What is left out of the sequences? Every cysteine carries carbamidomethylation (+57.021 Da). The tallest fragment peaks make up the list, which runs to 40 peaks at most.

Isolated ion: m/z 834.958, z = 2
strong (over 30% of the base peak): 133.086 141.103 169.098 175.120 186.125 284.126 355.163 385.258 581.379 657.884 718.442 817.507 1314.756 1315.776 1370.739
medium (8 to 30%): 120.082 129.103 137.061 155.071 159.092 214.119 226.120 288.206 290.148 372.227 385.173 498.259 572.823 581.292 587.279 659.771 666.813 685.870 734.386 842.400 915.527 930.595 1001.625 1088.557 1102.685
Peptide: APADPDTAIVHPVPIR
Estimated probability: 0.99
Monoisotopic mass: 1667.8995 Da
Intensity explained: 61%
Measured neutral mass: 1667.901 Da
Residues whose order the peaks leave open: A1-P2, A3-D4, P5-D6, P12-V13
Fragment assignments:
- a(2), 141.103
- b(2), 169.098
- y(1), 175.120
- int(PAD), 284.126
- y(2), 288.206
- b(4), 355.163
- int(PDTA), 385.173
- y(3), 385.258
- int(PDTAI), 498.259
- y(5), 581.379
- y(12)++, 657.884
- y(6), 718.442
- y(7), 817.507
- y(8), 930.595
- y(9), 1001.625
- b(11), 1088.557
- y(10), 1102.685
- y(12), 1314.756

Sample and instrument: This sample is of Homo sapiens origin. Spectra were acquired by HCD fragmentation.